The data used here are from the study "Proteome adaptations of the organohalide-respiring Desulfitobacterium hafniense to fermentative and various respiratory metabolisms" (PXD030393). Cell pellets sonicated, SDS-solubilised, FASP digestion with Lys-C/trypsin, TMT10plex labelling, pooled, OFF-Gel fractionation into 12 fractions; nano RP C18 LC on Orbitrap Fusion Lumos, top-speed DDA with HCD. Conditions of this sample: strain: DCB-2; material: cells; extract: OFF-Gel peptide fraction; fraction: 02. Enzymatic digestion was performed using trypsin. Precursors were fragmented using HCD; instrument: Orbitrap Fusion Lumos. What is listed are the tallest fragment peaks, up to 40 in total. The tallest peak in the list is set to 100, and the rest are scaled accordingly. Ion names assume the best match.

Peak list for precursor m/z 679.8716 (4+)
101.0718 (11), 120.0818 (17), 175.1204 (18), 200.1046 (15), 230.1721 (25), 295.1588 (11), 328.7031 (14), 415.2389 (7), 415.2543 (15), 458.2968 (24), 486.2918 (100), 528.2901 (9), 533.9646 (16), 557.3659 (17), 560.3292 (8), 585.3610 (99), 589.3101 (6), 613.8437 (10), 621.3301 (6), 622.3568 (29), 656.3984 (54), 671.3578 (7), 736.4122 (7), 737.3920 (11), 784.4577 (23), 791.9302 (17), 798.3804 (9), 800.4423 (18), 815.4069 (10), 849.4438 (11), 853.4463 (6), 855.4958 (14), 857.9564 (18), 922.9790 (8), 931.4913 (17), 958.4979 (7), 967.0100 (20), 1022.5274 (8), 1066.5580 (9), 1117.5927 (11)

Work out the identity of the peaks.
Q immonium 101.07
F immonium 120.08
y1 175.12
int. AQ 200.10
whole tag 230.17
y4++ 295.16
y8+++ 415.24
b3 415.25
a4 458.30
b4 486.29
y11+++ 533.96
a5 557.37
b5 585.36
y4 589.31
y8-NH3++ 613.84
y13+++ 621.33
y8++ 622.36
b6 656.40
y9-NH3++ 671.36
y10++ 736.41
b7 784.46
y11-NH3++ 791.93
y6-NH3 798.38
y11++ 800.44
y6 815.41
y12-NH3++ 849.44
b8 855.50
y12++ 857.96
y13-NH3++ 922.98
y13++ 931.49
y14-NH3++ 958.50
y14++ 967.01
y15-NH3++ 1022.53
y16++ 1066.56
b10 1117.59

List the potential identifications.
{"[TMT6plex]-AGGAVAQAFDQIDK[TMT6plex]APEERER": "99%"}

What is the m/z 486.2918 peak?
Assignment for m/z 486.2918: b4, i.e. the first 4 residues (AGGA), charge 1+.